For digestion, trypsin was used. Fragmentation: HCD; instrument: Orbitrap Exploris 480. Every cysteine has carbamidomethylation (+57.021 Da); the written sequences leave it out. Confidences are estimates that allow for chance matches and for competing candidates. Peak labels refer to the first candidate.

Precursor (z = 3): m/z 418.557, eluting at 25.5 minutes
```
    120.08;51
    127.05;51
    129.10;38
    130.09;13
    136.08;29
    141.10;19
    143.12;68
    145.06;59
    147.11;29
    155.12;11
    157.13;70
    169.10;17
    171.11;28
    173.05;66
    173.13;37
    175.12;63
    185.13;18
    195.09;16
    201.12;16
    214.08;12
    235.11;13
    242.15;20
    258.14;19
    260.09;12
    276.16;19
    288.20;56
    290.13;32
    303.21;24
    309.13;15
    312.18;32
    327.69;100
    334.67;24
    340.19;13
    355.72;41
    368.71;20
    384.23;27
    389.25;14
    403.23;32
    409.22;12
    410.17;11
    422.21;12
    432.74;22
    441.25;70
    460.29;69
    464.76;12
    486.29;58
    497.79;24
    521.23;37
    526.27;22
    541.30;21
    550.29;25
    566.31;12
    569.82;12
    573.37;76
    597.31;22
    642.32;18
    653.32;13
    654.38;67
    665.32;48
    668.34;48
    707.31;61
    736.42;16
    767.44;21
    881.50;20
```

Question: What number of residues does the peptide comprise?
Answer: Residue count: 12.

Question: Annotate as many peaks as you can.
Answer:
| m/z | ion |
|---|---|
| 145.06 | a2 |
| 173.05 | b2 |
| 175.12 | y1 |
| 258.14 | internal-GSI |
| 260.09 | b3 |
| 309.13 | internal-NGH |
| 355.72 | y6^2 |
| 384.23 | y7^2 |
| 389.25 | y3 |
| 422.21 | internal-INGH |
| 432.74 | y8-NH3^2 |
| 441.25 | y8^2 |
| 460.29 | y4 |
| 497.79 | y9^2 |
| 541.30 | y10^2 |
| 569.82 | y11^2 |
| 573.37 | y5 |
| 767.44 | y7 |

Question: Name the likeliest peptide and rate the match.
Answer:
#1 DGSINGHIALTR: 0.99

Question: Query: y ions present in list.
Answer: y1, y3, y4, y5, y6, y7, y8, y9, y10 and y11.